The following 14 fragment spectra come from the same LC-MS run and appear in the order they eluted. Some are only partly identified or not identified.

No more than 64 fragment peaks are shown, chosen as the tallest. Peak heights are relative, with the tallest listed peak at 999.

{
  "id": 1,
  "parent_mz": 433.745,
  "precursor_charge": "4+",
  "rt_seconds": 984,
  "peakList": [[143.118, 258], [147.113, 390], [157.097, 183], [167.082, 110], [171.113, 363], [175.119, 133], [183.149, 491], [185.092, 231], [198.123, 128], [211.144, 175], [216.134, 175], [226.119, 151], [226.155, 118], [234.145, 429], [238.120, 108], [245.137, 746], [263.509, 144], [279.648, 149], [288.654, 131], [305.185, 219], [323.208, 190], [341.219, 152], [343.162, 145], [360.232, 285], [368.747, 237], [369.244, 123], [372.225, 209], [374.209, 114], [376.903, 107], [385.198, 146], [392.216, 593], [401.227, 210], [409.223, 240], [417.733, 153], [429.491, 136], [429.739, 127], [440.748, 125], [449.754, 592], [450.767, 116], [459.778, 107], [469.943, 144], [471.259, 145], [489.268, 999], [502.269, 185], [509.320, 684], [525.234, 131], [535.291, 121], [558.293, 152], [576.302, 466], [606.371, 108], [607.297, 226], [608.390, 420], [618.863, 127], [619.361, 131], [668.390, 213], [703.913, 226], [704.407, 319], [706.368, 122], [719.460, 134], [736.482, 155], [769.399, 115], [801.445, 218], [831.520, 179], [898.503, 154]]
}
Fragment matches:
y1 175.12
y10 898.50
y10 2+ 449.75
b3 226.12
y6-NH3 2+ 305.19
y10-H2O 2+ 440.75
a3 198.12
prec-NH3 4+ 429.49
prec-NH3 4+ isotope 429.74
Interpretation: AGPGPAVAAAAAGGSLVPAAR, about even

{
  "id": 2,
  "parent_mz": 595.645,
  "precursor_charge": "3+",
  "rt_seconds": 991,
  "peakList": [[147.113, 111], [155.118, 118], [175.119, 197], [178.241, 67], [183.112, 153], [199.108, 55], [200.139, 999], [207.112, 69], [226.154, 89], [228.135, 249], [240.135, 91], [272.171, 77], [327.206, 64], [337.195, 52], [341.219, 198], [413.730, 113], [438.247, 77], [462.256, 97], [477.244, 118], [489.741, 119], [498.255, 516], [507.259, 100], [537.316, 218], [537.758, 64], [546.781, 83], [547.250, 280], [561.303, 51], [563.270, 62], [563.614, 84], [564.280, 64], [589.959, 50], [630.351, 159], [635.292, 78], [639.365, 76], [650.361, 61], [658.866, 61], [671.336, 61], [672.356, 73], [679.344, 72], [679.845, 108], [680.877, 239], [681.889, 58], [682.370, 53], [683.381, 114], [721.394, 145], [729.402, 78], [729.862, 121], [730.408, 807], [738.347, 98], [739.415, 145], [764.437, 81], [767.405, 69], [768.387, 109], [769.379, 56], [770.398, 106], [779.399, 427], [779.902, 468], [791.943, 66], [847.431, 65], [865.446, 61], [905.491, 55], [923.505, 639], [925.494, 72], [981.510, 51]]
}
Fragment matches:
y1 175.12
y7 729.40
y8 2+ 413.73
y9 923.51
y9 2+ 462.26
y12 2+ 679.34
y13 2+ 729.86
y14 2+ 779.40
b2 228.14
b3 327.21
y9-H2O 905.49
y12-H3PO4 2+ 630.35
y13-H3PO4 2+ 680.88
y14-H3PO4 2+ 730.41
y14-H2O 2+ 770.40
b7-H3PO4 764.44
b14-H2O 2+ 768.39
a2 200.14
int. TP 199.11
int. PPPSQ 507.26
int. PPPSQG 564.28
y12 2+ isotope 679.85
y14 2+ isotope 779.90
Interpretation: NIVTPRT[Phospho]PPPSQGKGR, highly likely
Formula: C73H126N25O25P | Monoisotopic mass: 1783.9094 Da | Explained intensity: 56% | Cleavages seen: 7 of 15 | Source protein: Isoform 4 of Myelin basic protein (Mbp, P04370-4) | Organism: Mus musculus

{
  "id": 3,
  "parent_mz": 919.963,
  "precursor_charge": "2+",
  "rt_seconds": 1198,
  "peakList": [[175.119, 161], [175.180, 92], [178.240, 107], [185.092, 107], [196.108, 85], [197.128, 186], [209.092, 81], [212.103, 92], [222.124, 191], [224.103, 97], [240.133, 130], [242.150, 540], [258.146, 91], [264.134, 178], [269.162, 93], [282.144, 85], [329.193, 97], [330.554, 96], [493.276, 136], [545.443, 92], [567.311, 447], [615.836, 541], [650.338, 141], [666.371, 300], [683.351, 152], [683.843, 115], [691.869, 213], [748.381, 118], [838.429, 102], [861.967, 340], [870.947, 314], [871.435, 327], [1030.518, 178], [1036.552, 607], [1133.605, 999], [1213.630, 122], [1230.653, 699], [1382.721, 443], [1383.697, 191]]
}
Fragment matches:
y1 175.12
y5 666.37
y9 1036.55
y10 1133.61
y10 2+ 567.31
y11 1230.65
y11 2+ 615.84
b3 242.15
y11-NH3 1213.63
y12-H3PO4 2+ 650.34
int. KE-H2O 240.13
int. KE 258.15
Interpretation: AAVVTS[Phospho]PPPTTAPHKER, highly likely
Formula: C77H128N23O27P | Monoisotopic mass: 1837.9088 Da | Explained intensity: 53% | Cleavages seen: 6 of 16 | Source protein: Alpha-adducin (Add1, Q9QYC0) | Organism: Mus musculus

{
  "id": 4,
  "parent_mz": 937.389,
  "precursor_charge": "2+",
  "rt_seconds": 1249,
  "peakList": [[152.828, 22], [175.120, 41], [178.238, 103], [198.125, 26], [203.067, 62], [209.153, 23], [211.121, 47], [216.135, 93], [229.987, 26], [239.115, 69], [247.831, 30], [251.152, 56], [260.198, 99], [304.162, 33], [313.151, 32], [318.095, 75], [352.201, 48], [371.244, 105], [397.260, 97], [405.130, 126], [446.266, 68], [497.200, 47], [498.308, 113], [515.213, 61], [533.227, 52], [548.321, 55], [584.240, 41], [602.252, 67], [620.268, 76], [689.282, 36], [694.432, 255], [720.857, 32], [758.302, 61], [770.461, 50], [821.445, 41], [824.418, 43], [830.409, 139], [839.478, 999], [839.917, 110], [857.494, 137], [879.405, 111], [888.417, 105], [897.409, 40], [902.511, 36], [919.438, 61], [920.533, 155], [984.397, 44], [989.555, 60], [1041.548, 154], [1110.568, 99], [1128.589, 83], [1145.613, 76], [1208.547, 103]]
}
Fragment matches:
y2 260.20
y3 397.26
y4 498.31
y6 694.43
y8 920.53
b2 203.07
b3 318.10
b4 405.13
b5 533.23
y8-H2O 902.51
y9-H3PO4 989.56
b5-H2O 515.21
b6-H2O 602.25
b7-H3PO4 689.28
int. THL 352.20
Interpretation: SDDSKSS[Phospho]S[Phospho]PEPVTHLK, about even; else SDDSKS[Phospho]SS[Phospho]PEPVTHLK, about even
The peaks do not settle the modification site.
Source protein: Rho GTPase-activating protein 1 (Arhgap1, Q5FWK3) | Organism: Mus musculus

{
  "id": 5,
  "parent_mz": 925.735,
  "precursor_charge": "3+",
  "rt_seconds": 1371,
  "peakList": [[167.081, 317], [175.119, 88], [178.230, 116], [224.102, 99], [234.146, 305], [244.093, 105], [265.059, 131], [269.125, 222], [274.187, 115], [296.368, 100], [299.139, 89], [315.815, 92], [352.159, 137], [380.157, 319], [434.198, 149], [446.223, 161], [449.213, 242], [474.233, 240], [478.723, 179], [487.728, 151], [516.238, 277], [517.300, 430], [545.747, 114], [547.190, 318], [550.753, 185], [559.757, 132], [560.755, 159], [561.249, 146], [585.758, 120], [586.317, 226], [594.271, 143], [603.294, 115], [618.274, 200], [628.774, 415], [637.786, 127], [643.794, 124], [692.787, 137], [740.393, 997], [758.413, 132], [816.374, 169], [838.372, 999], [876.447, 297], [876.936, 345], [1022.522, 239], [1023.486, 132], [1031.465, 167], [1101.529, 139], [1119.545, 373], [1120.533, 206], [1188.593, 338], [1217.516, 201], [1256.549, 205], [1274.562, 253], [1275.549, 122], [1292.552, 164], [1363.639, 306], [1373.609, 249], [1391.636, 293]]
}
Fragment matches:
y2 234.15
y5 517.30
y8 838.37
y11 2+ 560.76
y13 2+ 692.79
b6 561.25
b7 618.27
b9 816.37
b11 2+ 487.73
b12 1031.47
b12 2+ 516.24
b13 2+ 559.76
b15 1292.55
b16 1391.64
y6-H3PO4 586.32
y8-H3PO4 740.39
y11-H3PO4 1022.52
y13-H3PO4 2+ 643.79
b11-H2O 2+ 478.72
b13-H2O 2+ 550.75
b14-H2O 2+ 594.27
b15-H2O 1274.56
b15-H2O 2+ 637.79
b16-H2O 1373.61
a16 1363.64
int. PS[Phospho] 265.06
int. PS[Phospho]PGQ 547.19
Interpretation: GAHAHSGPTSAGSSSVPS[Phospho]PGQPGS[Phospho]PSVSK, highly likely
Formula: C108H173N35O47P2 | Monoisotopic mass: 2774.1698 Da | Explained intensity: 55% | Cleavages seen: 12 of 28 | Source protein: Protein piccolo (Pclo, Q9QYX7) | Organism: Mus musculus

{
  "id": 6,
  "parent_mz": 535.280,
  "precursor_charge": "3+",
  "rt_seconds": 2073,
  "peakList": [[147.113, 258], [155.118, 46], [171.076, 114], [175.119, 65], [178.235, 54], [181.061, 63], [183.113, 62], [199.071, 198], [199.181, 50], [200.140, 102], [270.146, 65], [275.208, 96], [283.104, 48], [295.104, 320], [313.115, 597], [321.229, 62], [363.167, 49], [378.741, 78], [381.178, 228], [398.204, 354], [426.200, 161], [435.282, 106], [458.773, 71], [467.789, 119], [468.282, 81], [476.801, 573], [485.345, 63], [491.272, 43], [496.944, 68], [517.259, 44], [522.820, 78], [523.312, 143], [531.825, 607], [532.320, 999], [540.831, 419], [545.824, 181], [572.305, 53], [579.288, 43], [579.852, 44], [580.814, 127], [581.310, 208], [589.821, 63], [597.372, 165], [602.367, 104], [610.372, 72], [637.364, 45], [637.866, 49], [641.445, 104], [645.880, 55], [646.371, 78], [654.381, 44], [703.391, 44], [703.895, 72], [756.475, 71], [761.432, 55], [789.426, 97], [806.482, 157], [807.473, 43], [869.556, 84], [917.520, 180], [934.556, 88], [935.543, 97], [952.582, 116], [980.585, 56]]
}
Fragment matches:
y1 147.11
y2 275.21
y4 485.35
y5 641.45
y5 2+ 321.23
y6 756.48
y6 2+ 378.74
y7 869.56
y7 2+ 435.28
y9 2+ 589.82
y11 2+ 703.39
b2 199.07
b3 313.12
b4 426.20
y8-H3PO4 2+ 476.80
y9-H3PO4 2+ 540.83
y9-H2O 2+ 580.81
y9-NH3 2+ 581.31
y10-H3PO4 2+ 597.37
y10-H2O 2+ 637.36
b2-H2O 181.06
b3-H2O 295.10
a2 171.08
a4 398.20
y10-H2O 2+ isotope 637.87
y11 2+ isotope 703.90
Interpretation: [Gln->pyro-Glu]-QSNIQT[Phospho]LDRPIKK, almost certain
Formula: C66H115N20O24P | Monoisotopic mass: 1602.8131 Da | Explained intensity: 50% | Cleavages seen: 9 of 12 | Source protein: BTB/POZ domain-containing protein KCTD16 (Kctd16, Q5DTY9) | Organism: Mus musculus

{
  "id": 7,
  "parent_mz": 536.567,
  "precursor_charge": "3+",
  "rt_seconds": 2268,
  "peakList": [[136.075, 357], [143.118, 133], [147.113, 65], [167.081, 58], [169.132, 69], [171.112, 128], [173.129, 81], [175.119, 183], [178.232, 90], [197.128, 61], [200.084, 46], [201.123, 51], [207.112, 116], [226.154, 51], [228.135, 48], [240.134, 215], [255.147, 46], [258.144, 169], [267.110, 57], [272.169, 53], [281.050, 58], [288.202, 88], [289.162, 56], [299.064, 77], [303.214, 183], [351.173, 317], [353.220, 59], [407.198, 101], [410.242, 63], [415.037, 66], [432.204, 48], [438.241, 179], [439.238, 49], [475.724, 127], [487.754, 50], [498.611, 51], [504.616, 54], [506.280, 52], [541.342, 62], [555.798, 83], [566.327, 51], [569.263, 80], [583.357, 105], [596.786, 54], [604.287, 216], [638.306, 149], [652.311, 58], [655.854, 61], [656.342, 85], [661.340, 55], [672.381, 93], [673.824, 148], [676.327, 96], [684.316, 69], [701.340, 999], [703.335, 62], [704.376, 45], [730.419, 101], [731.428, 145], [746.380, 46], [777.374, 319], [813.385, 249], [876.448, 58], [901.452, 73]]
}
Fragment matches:
y1 175.12
y2 272.17
y3 432.20
y4 569.26
y6 813.39
y6 2+ 407.20
y7 2+ 475.72
y9 2+ 596.79
y2-NH3 255.15
y10-H3PO4 2+ 638.31
y11-H3PO4 2+ 673.82
a2 207.11
Y immonium 136.08
Interpretation: YAT[Phospho]LEHPFHC[Carbamidomethyl]PR, almost certain
Formula: C69H99N20O21PS | Monoisotopic mass: 1606.6752 Da | Explained intensity: 23% | Cleavages seen: 7 of 11 | Source protein: Frizzled-2 (Fzd2, Q9JIP6) | Organism: Mus musculus
Likely also present: KGVAINFVTEEDKR, charge 3, m/z 535.96; its peaks: y2 303.21, b6 583.36, y5 676.33, y6 777.37, y7 876.45

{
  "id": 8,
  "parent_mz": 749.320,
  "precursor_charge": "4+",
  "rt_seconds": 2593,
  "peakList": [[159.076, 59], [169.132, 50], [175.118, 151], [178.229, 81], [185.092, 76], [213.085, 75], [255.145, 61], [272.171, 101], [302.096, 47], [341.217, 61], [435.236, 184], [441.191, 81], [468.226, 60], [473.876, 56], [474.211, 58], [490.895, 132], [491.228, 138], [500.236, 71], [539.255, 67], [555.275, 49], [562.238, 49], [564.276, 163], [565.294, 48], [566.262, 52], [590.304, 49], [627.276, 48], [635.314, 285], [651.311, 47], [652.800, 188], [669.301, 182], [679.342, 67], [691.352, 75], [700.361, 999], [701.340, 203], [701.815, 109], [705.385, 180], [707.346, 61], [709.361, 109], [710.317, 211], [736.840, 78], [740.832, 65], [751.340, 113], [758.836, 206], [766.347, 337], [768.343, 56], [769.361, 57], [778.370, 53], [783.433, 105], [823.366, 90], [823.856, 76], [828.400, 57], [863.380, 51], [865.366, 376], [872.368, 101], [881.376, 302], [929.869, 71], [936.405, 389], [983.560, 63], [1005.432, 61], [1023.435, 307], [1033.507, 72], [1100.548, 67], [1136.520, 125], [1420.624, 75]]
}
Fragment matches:
y1 175.12
y2 272.17
y3 435.24
y4 564.28
y5 635.31
y7 865.37
y8 936.41
y9 1023.44
y10 1136.52
b2 213.09
b7 669.30
b8 766.35
b9 881.38
b9 2+ 441.19
b17 2+ 929.87
y2-NH3 255.15
y9-H2O 1005.43
b14-H3PO4 2+ 710.32
b15-H3PO4 2+ 758.84
a2 185.09
int. SA 159.08
int. ADD 302.10
Interpretation: DPGGRGEPDPERSS[Phospho]PPM[Oxidation]LSADDAEYPR, more likely than not; else DPGGRGEPDPERS[Phospho]SPPM[Oxidation]LSADDAEYPR, less likely
The peaks do not settle the modification site.
Source protein: SRC kinase signaling inhibitor 1 (Srcin1, Q9QWI6) | Organism: Mus musculus

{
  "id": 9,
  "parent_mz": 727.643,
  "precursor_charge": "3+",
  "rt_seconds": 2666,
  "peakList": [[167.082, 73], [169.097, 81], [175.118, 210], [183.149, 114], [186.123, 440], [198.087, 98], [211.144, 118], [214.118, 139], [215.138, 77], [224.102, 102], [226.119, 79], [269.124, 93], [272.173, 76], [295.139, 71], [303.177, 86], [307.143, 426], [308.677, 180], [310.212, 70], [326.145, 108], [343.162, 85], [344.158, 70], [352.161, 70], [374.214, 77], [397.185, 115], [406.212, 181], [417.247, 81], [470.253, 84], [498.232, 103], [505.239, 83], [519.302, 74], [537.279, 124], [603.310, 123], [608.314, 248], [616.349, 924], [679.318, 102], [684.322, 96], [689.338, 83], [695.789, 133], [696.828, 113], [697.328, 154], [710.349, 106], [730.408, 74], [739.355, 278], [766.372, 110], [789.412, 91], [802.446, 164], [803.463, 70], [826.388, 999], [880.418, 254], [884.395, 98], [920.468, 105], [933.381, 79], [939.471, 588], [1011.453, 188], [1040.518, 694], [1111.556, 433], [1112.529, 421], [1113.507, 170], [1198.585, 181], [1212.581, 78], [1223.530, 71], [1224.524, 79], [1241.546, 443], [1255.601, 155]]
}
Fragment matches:
y2 307.14
y3 406.21
y4 519.30
y5 616.35
y5 2+ 308.68
y7 802.45
b6-H3PO4 684.32
b8-H3PO4 884.40
Interpretation: LKEDS[Phospho]EAES[Phospho]TESVPLVC[Carbamidomethyl]K, about even; else LKEDS[Phospho]EAEST[Phospho]ESVPLVC[Carbamidomethyl]K, less likely; else LKEDSEAES[Phospho]T[Phospho]ESVPLVC[Carbamidomethyl]K, less likely
The peaks do not settle the modification site.
Source protein: Metabotropic glycine receptor (Gpr158, Q8C419) | Organism: Mus musculus
Likely also present: AGAGSATLSMAYAGAR, charge 2, m/z 727.86; its peaks: y1 175.12, y3 303.18, b5 344.16, y4 374.21, y5 537.28, y6 608.31, y7 739.36, y8 826.39, y9 939.47, y10 1040.52, y11 1111.56, y12 1198.59

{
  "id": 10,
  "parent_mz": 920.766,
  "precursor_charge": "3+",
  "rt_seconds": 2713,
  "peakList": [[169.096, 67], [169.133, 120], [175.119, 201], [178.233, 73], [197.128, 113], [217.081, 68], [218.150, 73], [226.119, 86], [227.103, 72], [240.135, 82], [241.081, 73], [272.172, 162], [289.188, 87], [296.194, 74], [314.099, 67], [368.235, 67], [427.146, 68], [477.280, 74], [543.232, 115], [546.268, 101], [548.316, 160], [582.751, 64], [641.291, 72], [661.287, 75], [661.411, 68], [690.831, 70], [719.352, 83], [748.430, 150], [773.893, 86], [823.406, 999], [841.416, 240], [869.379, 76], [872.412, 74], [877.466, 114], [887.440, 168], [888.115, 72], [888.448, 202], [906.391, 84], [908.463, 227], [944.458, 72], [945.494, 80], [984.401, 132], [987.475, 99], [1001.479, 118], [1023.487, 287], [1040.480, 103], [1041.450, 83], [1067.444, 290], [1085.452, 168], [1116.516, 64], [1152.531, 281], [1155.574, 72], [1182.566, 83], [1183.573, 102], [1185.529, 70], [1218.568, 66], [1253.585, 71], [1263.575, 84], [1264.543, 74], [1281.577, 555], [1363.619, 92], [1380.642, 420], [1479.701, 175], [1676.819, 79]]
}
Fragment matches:
y1 175.12
y4 477.28
y5 548.32
y6 661.41
y7 748.43
y8 908.46
y9 1023.49
y10 1152.53
b8 869.38
b9 984.40
b10 1085.45
b10 2+ 543.23
b12 1281.58
b12 2+ 641.29
b13 1380.64
b13 2+ 690.83
b14 1479.70
y18-H2O 2+ 1001.48
b2-NH3 169.10
b4-H2O 368.24
b10-H3PO4 987.48
b10-H2O 1067.44
b11-H2O 2+ 582.75
b12-H2O 1263.58
b12-NH3 1264.54
b13-NH3 1363.62
b19-H2O 2+ 1041.45
a12 1253.59
prec-H3PO4 3+ 888.12
int. PV-CO 169.13
int. PV 197.13
int. DT 217.08
prec-H3PO4 3+ isotope 888.45
Interpretation: KGSIS[Phospho]STQDTPVVVEEDC[Carbamidomethyl]SLASSKR, less likely; else KGS[Phospho]ISSTQDTPVVVEEDC[Carbamidomethyl]SLASSKR, less likely; else KGSISS[Phospho]TQDTPVVVEEDC[Carbamidomethyl]SLASSKR, less likely; else KGSISST[Phospho]QDTPVVVEEDC[Carbamidomethyl]SLASSKR, less likely
The peaks do not settle the modification site.
Source protein: Membrane-associated phosphatidylinositol transfer protein 3 (Pitpnm3, Q3UHE1) | Organism: Mus musculus

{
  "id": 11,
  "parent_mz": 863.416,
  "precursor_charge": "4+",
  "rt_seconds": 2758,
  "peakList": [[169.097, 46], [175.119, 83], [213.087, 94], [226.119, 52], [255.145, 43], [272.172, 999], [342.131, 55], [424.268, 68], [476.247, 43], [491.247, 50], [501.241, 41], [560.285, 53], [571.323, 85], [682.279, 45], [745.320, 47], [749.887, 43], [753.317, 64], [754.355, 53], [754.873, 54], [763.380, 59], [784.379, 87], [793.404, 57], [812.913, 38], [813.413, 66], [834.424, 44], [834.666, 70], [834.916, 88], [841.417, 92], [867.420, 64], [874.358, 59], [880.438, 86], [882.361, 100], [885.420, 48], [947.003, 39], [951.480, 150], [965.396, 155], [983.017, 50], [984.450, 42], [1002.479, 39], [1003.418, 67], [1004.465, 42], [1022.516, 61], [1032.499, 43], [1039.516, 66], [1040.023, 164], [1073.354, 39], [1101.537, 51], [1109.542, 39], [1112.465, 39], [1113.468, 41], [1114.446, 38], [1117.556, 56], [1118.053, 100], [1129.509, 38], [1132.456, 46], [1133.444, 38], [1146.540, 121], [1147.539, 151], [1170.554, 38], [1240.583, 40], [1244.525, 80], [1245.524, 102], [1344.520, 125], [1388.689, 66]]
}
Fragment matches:
y4 491.25
y7 793.40
y8 880.44
y9 951.48
y9 2+ 476.25
y10 1022.52
y11 2+ 560.29
y29 3+ 984.45
b5 571.32
b9 1002.48
b10 1101.54
b13 1388.69
b14 2+ 763.38
b15 2+ 812.91
b16 2+ 841.42
b20 2+ 1039.52
b11-H2O 1170.55
b14-H2O 2+ 754.36
b14-NH3 2+ 754.87
b22-H3PO4 2+ 1117.56
b15 2+ isotope 813.41
b22-H3PO4 2+ isotope 1118.05
Interpretation: RLTEAPSC[Carbamidomethyl]SVSISHVGPIADSS[Phospho]PAASSSKSQEK, more likely than not; else RLTEAPSC[Carbamidomethyl]SVSISHVGPIADS[Phospho]SPAASSSKSQEK, less likely
The peaks do not settle the modification site.
Source protein: PHD finger protein 24 (Phf24, Q80TL4) | Organism: Mus musculus

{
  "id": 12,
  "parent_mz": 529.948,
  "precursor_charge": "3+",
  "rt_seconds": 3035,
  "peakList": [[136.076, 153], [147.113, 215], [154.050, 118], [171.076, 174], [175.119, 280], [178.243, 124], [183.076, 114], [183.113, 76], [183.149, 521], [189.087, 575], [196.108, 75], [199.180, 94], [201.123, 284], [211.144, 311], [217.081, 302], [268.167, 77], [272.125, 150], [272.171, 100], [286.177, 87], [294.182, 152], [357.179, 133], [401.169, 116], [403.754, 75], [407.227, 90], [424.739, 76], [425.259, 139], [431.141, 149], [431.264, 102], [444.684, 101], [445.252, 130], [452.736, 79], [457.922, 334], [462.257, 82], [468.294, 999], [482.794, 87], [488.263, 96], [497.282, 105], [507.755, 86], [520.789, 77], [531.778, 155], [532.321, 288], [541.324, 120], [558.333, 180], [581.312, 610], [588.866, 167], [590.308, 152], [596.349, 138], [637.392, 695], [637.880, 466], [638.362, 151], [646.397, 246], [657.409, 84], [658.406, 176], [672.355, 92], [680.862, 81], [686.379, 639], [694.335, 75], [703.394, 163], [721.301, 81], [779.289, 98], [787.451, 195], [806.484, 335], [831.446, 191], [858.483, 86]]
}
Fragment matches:
y1 175.12
y4 468.29
y8 2+ 488.26
y9 2+ 531.78
y10 2+ 581.31
y12 2+ 686.38
y12 3+ 457.92
b2 217.08
y9-H3PO4 2+ 482.79
y10-H3PO4 2+ 532.32
y11-H3PO4 2+ 588.87
y12-H3PO4 2+ 637.39
a2 189.09
prec-H3PO4 3+ 497.28
int. PPV 294.18
Interpretation: SEPLVSGIRT[Phospho]PPVR, highly likely; else SEPLVS[Phospho]GIRTPPVR, less likely
The peaks do not settle the modification site.
Formula: C66H115N20O23P | Monoisotopic mass: 1586.8182 Da | Explained intensity: 43% | Cleavages seen: 6 of 13 | Source protein: Phosphatase and actin regulator 3 (Phactr3, Q8BYK5) | Organism: Mus musculus

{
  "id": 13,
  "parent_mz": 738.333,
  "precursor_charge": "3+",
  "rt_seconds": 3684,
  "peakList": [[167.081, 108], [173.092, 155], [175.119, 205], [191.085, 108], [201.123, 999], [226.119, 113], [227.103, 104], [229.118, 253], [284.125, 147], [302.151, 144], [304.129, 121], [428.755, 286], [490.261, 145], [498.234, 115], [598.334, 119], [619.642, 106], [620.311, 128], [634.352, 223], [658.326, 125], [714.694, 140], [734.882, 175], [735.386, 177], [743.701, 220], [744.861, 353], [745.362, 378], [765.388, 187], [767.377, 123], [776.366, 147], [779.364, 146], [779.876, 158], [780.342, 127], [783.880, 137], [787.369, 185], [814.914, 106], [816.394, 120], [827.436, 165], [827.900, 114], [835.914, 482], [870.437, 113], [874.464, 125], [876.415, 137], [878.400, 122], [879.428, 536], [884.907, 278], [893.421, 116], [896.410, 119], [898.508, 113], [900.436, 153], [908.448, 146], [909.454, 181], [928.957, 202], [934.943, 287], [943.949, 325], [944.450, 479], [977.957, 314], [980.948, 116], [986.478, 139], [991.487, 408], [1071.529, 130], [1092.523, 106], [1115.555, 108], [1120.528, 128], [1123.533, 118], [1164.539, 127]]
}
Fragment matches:
y1 175.12
y6 634.35
y7 765.39
y9 991.49
y13 2+ 744.86
y15 2+ 884.91
b2 229.12
y14-H3PO4 2+ 779.36
y15-H3PO4 2+ 835.91
y16-H3PO4 2+ 879.43
y17-H3PO4 2+ 943.95
a2 201.12
int. PRED 498.23
y13 2+ isotope 745.36
y17-H3PO4 2+ isotope 944.45
Interpretation: DLESLS[Phospho]PREDPEMSTALSR, almost certain
Formula: C87H146N25O38PS | Monoisotopic mass: 2211.9719 Da | Explained intensity: 43% | Cleavages seen: 7 of 18 | Source protein: Protein FAM131B (Fam131b, Q3TY60) | Organism: Mus musculus

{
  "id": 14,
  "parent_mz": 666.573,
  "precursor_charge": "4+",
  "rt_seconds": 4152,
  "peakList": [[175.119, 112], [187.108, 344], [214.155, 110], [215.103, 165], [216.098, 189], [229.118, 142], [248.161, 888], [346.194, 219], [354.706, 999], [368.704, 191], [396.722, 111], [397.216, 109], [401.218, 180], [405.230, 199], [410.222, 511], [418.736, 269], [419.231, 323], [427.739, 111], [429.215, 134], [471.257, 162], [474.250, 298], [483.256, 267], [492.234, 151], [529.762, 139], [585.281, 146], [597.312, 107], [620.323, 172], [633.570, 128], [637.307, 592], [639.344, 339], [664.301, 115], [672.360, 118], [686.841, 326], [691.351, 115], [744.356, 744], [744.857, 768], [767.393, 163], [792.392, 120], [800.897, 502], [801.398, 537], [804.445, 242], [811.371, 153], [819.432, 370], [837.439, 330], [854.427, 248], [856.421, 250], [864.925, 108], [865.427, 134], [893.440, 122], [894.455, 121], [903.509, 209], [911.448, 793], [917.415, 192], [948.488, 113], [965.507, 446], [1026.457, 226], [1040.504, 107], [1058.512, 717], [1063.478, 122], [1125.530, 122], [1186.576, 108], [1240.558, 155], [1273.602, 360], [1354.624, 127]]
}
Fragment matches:
y2 248.16
y4 492.23
y5 620.32
y6 767.39
y7 854.43
y8 911.45
y9 1058.51
y9 2+ 529.76
y10 1186.58
y11 1273.60
y11 2+ 637.31
y12 2+ 686.84
y13 2+ 744.36
y14 2+ 800.90
y15 2+ 864.93
b5 471.26
b10 1063.48
y8-H2O 893.44
y9-H2O 1040.50
y10-NH3 2+ 585.28
y14-NH3 2+ 792.39
b7-H3PO4 639.34
b8-H3PO4 2+ 368.70
b9-H3PO4 837.44
b9-H2O 917.42
b9-H3PO4 2+ 419.23
b10-H3PO4 965.51
b10-H3PO4 2+ 483.26
b12-H3PO4 2+ 597.31
int. VS 187.11
int. DV 215.10
int. SQ 216.10
int. ID 229.12
y13 2+ isotope 744.86
y14 2+ isotope 801.40
y15 2+ isotope 865.43
Interpretation: KLGGDVS[Phospho]PTQIDVSQFGSFKEDTK, almost certain
Formula: C113H180N29O43P | Monoisotopic mass: 2662.2527 Da | Explained intensity: 66% | Cleavages seen: 14 of 23 | Source protein: Microtubule-associated protein 1B (Map1b, P14873) | Organism: Mus musculus

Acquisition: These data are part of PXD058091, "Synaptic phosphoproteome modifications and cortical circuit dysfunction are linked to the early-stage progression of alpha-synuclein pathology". Sample from Mus musculus. Experimental condition: strain: C57; material: sensorimotor cortex homogenate; treatment: monomeric alpha-synuclein (control); time: 3 months post-injection; extract: phosphopeptide enrichment (PolyMAC). The enzyme used for digestion was trypsin. Setup: Orbitrap Fusion Lumos, HCD.